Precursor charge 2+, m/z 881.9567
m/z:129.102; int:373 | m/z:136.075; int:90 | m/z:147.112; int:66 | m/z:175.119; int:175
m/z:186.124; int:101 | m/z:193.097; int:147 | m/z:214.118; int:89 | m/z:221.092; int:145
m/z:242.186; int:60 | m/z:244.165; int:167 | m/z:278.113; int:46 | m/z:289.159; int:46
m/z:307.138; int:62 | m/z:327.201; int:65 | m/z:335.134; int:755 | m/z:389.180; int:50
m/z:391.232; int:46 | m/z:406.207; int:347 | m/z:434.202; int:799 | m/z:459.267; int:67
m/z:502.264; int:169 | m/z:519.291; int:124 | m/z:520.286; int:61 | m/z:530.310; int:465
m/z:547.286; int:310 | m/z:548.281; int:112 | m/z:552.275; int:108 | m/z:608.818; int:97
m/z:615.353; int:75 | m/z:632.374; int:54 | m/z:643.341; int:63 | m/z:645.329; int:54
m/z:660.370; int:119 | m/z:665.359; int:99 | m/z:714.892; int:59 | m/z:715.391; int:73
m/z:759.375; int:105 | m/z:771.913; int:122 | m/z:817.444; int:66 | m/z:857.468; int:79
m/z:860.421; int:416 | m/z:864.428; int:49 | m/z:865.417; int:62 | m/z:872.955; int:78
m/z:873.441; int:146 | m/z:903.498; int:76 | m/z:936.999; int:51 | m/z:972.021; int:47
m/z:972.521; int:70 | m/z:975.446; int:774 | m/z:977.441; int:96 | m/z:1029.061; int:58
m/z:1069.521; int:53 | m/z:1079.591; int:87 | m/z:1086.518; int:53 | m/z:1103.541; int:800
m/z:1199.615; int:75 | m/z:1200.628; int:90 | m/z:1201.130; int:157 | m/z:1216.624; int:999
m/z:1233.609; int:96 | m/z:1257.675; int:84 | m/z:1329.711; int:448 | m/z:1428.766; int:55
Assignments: 136.075 immonium Y, 175.119 y1, 186.124 int NV-CO, 193.097 a2, 214.118 int NV, 221.092 b2, 242.186 int LK, 278.113 int YN, 289.159 y2, 307.138 a3, 327.201 int NVI, 335.134 b3, 406.207 a4, 434.202 b4, 459.267 y4, 519.291 a5, 547.286 b5, 552.275 y10 2+, 608.818 y11 2+, 632.374 a6, 643.341 b6-NH3, 645.329 y6, 660.370 b6, 665.359 y12 2+, 714.892 y13 2+, 715.391 y13 2+ iso1, 759.375 y7, 771.913 y14 2+, 860.421 y8, 872.955 p-H2O 2+, 873.441 p-NH3 2+, 903.498 b8, 975.446 y9, 1086.518 y10-NH3, 1103.541 y10, 1216.624 y11, 1233.609 b11, 1329.711 y12, 1428.766 y13
Rank 1: GYNVILKDTNDAGLNR (firm, 99%)
Modifications: none
Theoretical neutral mass: 1761.9010 Da
Precursor error: -1.2 ppm
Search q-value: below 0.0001
Species: Nasonia vitripennis
Neutral mass: 1761.899 Da
Order taken from the database: G1-Y2, G13-L14

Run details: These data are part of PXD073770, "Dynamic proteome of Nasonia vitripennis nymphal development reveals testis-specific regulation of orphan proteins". The sample material stems from Nasonia vitripennis. The sample was digested using trypsin. Instrument for these spectra: Q Exactive HF.